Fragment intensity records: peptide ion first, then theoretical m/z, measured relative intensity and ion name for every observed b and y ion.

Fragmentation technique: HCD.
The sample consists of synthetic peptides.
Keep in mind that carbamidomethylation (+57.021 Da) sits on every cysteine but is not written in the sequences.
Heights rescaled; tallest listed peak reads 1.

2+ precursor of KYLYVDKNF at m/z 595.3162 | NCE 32
```text
166.0863/0.512 y1+
280.1292/0.779 y2+
292.1656/0.656 b2+
405.2496/0.810 b3+
408.2242/0.722 y3+
512.7767/0.415 b8++
523.2511/0.843 y4+
568.3130/0.551 b4+
622.3195/0.647 y5+
667.3813/0.681 b5+
782.4083/1.000 b6+
785.3828/0.997 y6+
898.4669/0.938 y7+
910.5033/0.968 b7+
1061.5303/0.434 y8+
```

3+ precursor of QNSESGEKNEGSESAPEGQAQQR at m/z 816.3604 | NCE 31
```text
175.1190/0.030 y1+
243.1088/0.097 b2+
303.1775/0.026 y2+
330.1408/0.018 b3+
431.2361/0.039 y3+
457.2279/0.573 y8++
459.1834/0.024 b4+
492.7465/0.054 y9++
502.2732/0.070 y4+
536.2625/0.006 y10++
546.2155/0.011 b5+
603.2369/0.006 b6+
624.2604/0.013 b12++
630.3318/0.028 y5+
687.3533/0.211 y6+
688.7817/0.018 b13++
732.2795/0.055 b7+
732.2977/0.055 b14++
767.8162/0.011 b15++
858.4008/0.013 y16++
860.3745/0.008 b8+
913.4486/1.000 y8+
951.4329/0.013 y18++
984.4857/0.086 y9+
994.9489/0.031 y19++
1059.4701/0.026 y20++
1071.5178/0.092 y10+
1102.9862/0.053 y21++
1160.0076/0.012 y22++
1200.5603/0.021 y11+
1247.5134/0.009 b12+
1287.5924/0.013 y12+
1344.6139/0.022 y13+
1534.6252/0.032 b15+
```

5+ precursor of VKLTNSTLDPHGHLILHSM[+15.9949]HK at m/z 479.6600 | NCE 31
```text
147.1128/0.174 y1+
228.1707/0.114 b2+
284.1717/0.067 y2+
322.1923/0.036 b6++
328.1527/0.112 y5++
341.2547/0.035 b3+
384.6947/0.080 y6++
442.3024/0.039 b4+
442.5680/0.239 y11+++
474.9189/1.000 y12+++
513.2613/0.062 y13+++
518.2391/0.138 y4+
550.9559/0.112 y14+++
556.3453/0.047 b5+
566.3082/0.066 y9++
584.6385/0.075 y15+++
594.8190/0.283 y10++
643.3774/0.043 b6+
663.3484/0.129 y11++
711.8748/0.282 y12++
768.3821/0.114 y6+
769.3882/0.065 y13++
825.9303/0.043 y14++
881.4662/0.053 y7+
```

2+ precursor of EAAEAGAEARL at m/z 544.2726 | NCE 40
```text
132.1019/0.032 y1+
201.0870/0.874 b2+
272.1241/0.239 b3+
288.2030/0.056 y2+
359.2401/0.415 y3+
401.1667/0.027 b4+
488.2827/0.184 y4+
529.2253/0.012 b6+
559.3198/0.152 y5+
616.3413/0.969 y6+
687.3784/1.000 y7+
816.4210/0.343 y8+
887.4581/0.304 y9+
958.4952/0.033 y10+
```

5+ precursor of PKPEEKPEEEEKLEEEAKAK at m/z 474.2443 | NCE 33
```text
147.1128/0.494 y1+
209.1446/0.432 y4++
218.1499/0.574 y2+
226.1550/1.000 b2+
346.2449/0.331 y3+
355.1976/0.182 b6++
392.2153/0.089 y10+++
417.2820/0.395 y4+
452.2504/0.095 b4+
459.2505/0.287 y8++
468.2453/0.138 b8++
484.2402/0.397 b12+++
523.2980/0.074 y9++
532.7666/0.180 b9++
546.3246/0.297 y5+
553.6088/0.654 y14+++
581.2930/0.119 b5+
587.8193/0.138 y10++
596.3071/0.149 y15+++
639.3214/0.124 y16+++
652.3406/0.121 y11++
675.3672/0.474 y6+
682.3356/0.200 y17+++
709.3879/0.112 b6+
714.6865/0.174 y18+++
716.8619/0.232 y12++
717.3549/0.175 b18+++
781.3832/0.217 y13++
804.4098/0.355 y7+
829.9096/0.323 y14++
917.4938/0.153 y8+
```

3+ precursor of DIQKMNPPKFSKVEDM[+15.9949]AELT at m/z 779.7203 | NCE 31
```text
120.0655/0.704 y1+
229.1183/0.513 b2+
233.1496/0.857 y2+
357.1768/0.384 b3+
362.1922/0.050 y3+
365.6812/0.033 b6++
485.2718/0.101 b4+
600.3157/0.139 b10++
616.3123/0.330 b5+
643.8317/0.048 b11++
707.8792/0.148 b12++
730.3552/1.000 b6+
757.4134/0.161 b13++
804.4029/0.070 y14++
821.9347/0.220 b14++
827.4080/0.153 b7+
861.4244/0.079 y15++
879.4482/0.200 b15++
952.9659/0.081 b16++
988.4844/0.206 b17++
1053.0057/0.794 b18++
1109.5477/0.139 b19++
```

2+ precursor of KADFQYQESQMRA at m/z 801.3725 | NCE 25
```text
200.1394/0.196 b2+
246.1561/0.122 y2+
315.1663/0.386 b3+
462.2347/0.157 b4+
505.2551/0.139 y4+
590.2933/0.207 b5+
592.2872/0.422 y5+
721.3298/0.407 y6+
753.3566/0.169 b6+
756.8486/0.580 b12++
849.3883/0.604 y7+
1010.4578/0.265 b8+
1012.4517/1.000 y8+
1140.5103/0.428 y9+
1287.5786/0.319 y10+
1402.6056/0.256 y11+
```